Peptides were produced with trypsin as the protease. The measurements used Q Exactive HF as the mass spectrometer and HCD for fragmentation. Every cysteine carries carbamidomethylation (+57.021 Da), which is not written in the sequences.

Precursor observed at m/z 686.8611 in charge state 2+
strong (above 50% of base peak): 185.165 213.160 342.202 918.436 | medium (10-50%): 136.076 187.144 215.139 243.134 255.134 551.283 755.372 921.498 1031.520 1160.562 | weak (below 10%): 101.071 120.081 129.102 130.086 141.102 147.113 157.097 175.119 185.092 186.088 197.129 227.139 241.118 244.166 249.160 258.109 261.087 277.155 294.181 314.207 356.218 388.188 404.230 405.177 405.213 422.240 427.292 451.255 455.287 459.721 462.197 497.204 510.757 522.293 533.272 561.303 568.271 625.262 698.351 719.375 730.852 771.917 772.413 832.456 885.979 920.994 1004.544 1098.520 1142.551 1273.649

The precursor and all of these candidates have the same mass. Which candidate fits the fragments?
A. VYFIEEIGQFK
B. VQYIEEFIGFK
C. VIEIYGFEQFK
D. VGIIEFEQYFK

C fits best.

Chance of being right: 0.99
Peak annotations: {"185.165": "a2", "213.160": "b2", "918.436": "y7", "342.202": "b3", "755.372": "y6", "1160.562": "y9", "1031.520": "y8", "215.139": "internal-IE-CO", "136.076": "Y immonium", "243.134": "internal-IE", "551.283": "y4", "422.240": "y3", "147.113": "y1", "698.351": "y5", "294.181": "y2", "120.081": "F immonium", "1142.551": "y9-H2O", "129.102": "y1-H2O", "455.287": "b4", "405.213": "y3-NH3", "404.230": "y3-H2O", "101.071": "Q immonium", "130.086": "y1-NH3", "258.109": "internal-EQ", "533.272": "y4-H2O", "497.204": "internal-YGFE", "356.218": "internal-IEI", "1273.649": "y10", "405.177": "internal-FEQ", "462.197": "internal-GFEQ", "427.292": "a4", "459.721": "y7++", "314.207": "a3", "277.155": "y2-NH3"}